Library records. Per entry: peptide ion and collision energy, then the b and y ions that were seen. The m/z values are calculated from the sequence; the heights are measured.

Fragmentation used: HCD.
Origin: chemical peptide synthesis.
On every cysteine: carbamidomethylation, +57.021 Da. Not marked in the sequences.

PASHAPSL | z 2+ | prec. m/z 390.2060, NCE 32
{110.071, 0.29} (imm H)
{132.102, 0.24} (y1)
{169.097, 0.19} (b2)
{197.098, 0.19} (b4^2)
{219.134, 0.28} (y2)
{232.616, 0.20} (b5^2)
{256.129, 0.12} (b3)
{281.143, 0.10} (b6^2)
{316.187, 0.56} (y3)
{324.659, 0.14} (b7^2)
{387.224, 0.11} (y4)
{393.188, 0.56} (b4)
{464.225, 1.00} (b5)
{524.283, 0.04} (y5)
{561.278, 0.02} (b6)
{611.315, 0.04} (y6)
{648.310, 0.09} (b7)
{682.352, 0.08} (y7)

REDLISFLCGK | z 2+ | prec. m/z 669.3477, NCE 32
{147.113, 0.21} (y1)
{204.134, 0.67} (y2)
{286.151, 0.04} (b2)
{314.177, 0.02} (b5^2)
{357.693, 0.04} (b6^2)
{364.165, 1.00} (y3)
{401.178, 0.36} (b3)
{431.227, 0.02} (b7^2)
{477.249, 0.25} (y4)
{487.769, 0.01} (b8^2)
{514.262, 0.14} (b4)
{624.317, 0.13} (y5)
{627.346, 0.31} (b5)
{711.349, 0.23} (y6)
{714.378, 0.35} (b6)
{824.433, 0.04} (y7)
{861.446, 0.77} (b7)
{937.518, 0.10} (y8)
{974.531, 0.77} (b8)
{1052.544, 0.02} (y9)
{1134.561, 0.25} (b9)
{1181.587, 0.02} (y10)
{1191.583, 0.18} (b10)

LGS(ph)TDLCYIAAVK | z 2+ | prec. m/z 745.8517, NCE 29
{147.113, 0.36} (y1)
{171.113, 0.16} (b2)
{246.181, 0.25} (y2)
{317.218, 0.35} (y3)
{338.111, 0.15} (b3)
{388.255, 0.53} (y4)
{469.262, 0.07} (y8^2)
{501.340, 0.25} (y5)
{554.186, 0.15} (b5)
{664.403, 0.49} (y6)
{824.433, 1.00} (y7)
{937.518, 0.66} (y8)
{990.364, 0.02} (b8)
{1052.544, 0.52} (y9)
{1153.592, 0.20} (y10)
{1320.591, 0.06} (y11)
{1377.612, 0.07} (y12)

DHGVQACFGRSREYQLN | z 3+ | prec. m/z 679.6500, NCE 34
{133.061, 0.10} (y1)
{246.145, 0.04} (y2)
{253.093, 1.00} (b2)
{310.115, 0.25} (b3)
{409.183, 0.05} (b4)
{537.242, 0.02} (b5)
{608.279, 0.01} (b6)
{635.320, 0.02} (y10^2)
{715.336, 0.01} (y11^2)
{750.854, 0.04} (y12^2)
{814.884, 0.09} (y13^2)
{864.418, 0.05} (y14^2)
{892.928, 0.35} (y15^2)

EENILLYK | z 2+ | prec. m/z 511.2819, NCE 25
{147.113, 0.17} (y1)
{259.092, 0.08} (b2)
{310.176, 0.46} (y2)
{373.135, 0.04} (b3)
{382.239, 0.04} (y6^2)
{423.260, 0.50} (y3)
{486.219, 0.02} (b4)
{536.344, 1.00} (y4)
{599.304, 0.01} (b5)
{649.428, 0.14} (y5)
{763.471, 0.33} (y6)
{892.514, 0.03} (y7)

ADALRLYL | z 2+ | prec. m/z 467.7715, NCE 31
{132.102, 0.28} (y1)
{187.071, 0.39} (b2)
{258.108, 0.11} (b3)
{295.165, 0.08} (y2)
{527.294, 0.33} (b5)
{564.350, 0.31} (y4)
{640.378, 0.25} (b6)
{677.434, 0.41} (y5)
{748.472, 1.00} (y6)
{803.441, 0.21} (b7)
{863.499, 0.43} (y7)

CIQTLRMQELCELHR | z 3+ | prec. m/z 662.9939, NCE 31
{175.119, 0.11} (y1)
{274.122, 0.17} (b2)
{312.178, 0.01} (y2)
{386.710, 0.01} (b6^2)
{402.181, 0.03} (b3)
{414.213, 0.02} (y6^2)
{425.262, 0.04} (y3)
{554.305, 0.03} (y4)
{580.781, 0.02} (b9^2)
{686.335, 0.05} (y10^2)
{714.335, 0.11} (y5)
{742.877, 0.07} (y11^2)
{793.401, 0.33} (y12^2)
{827.419, 0.08} (y6)
{857.430, 1.00} (y13^2)
{903.454, 0.01} (b7)
{913.972, 0.07} (y14^2)
{956.462, 0.04} (y7)
{1160.555, 0.02} (b9)

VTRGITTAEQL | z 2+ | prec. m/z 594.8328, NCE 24
{132.102, 0.11} (y1)
{201.123, 0.04} (b2)
{260.160, 0.67} (y2)
{357.224, 0.06} (b3)
{365.216, 0.03} (b7^2)
{389.203, 0.14} (y3)
{400.735, 0.16} (b8^2)
{414.246, 0.02} (b4)
{460.240, 0.07} (y4)
{465.256, 0.72} (b9^2)
{527.330, 0.34} (b5)
{529.285, 0.98} (b10^2)
{561.288, 0.07} (y5)
{628.378, 0.24} (b6)
{662.336, 0.07} (y6)
{729.425, 0.31} (b7)
{800.462, 0.76} (b8)
{929.505, 1.00} (b9)
{988.542, 0.02} (y9)
{1057.564, 0.18} (b10)

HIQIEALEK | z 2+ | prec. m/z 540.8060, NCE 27
{147.113, 0.29} (y1)
{251.150, 0.78} (b2)
{276.155, 0.16} (y2)
{311.171, 0.02} (b5^2)
{346.690, 0.03} (b6^2)
{379.209, 0.08} (b3)
{389.239, 0.06} (y3)
{460.277, 0.13} (y4)
{472.277, 0.04} (y8^2)
{492.293, 0.07} (b4)
{589.319, 0.09} (y5)
{621.336, 0.13} (b5)
{692.373, 0.28} (b6)
{702.403, 0.18} (y6)
{805.457, 0.25} (b7)
{830.462, 1.00} (y7)
{934.499, 0.20} (b8)
{943.546, 0.42} (y8)

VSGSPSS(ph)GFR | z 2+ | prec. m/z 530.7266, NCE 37
{175.119, 0.41} (y1)
{187.108, 0.70} (b2)
{244.129, 0.12} (b3)
{322.187, 0.07} (y2)
{331.161, 0.05} (b4)
{365.650, 1.00} (y6^2)
{379.209, 0.50} (y3)
{409.166, 0.07} (y7^2)
{428.214, 0.09} (b5)
{546.207, 0.04} (y4)
{730.292, 0.38} (y6)
{817.324, 0.05} (y7)
{874.345, 0.18} (y8)
{961.378, 0.19} (y9)

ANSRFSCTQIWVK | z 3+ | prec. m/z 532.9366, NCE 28
{147.113, 0.39} (y1)
{186.087, 0.22} (b2)
{246.181, 0.17} (y2)
{332.164, 0.09} (b6^2)
{429.220, 0.09} (b4)
{432.261, 0.30} (y3)
{526.733, 0.04} (b9^2)
{545.345, 0.43} (y4)
{662.845, 0.09} (y10^2)
{663.321, 0.22} (b6)
{673.403, 0.30} (y5)
{706.361, 1.00} (y11^2)
{763.383, 0.52} (y12^2)
{774.451, 0.35} (y6)
{823.352, 0.09} (b7)
{924.399, 0.04} (b8)
{934.482, 0.09} (y7)
{1052.458, 0.04} (b9)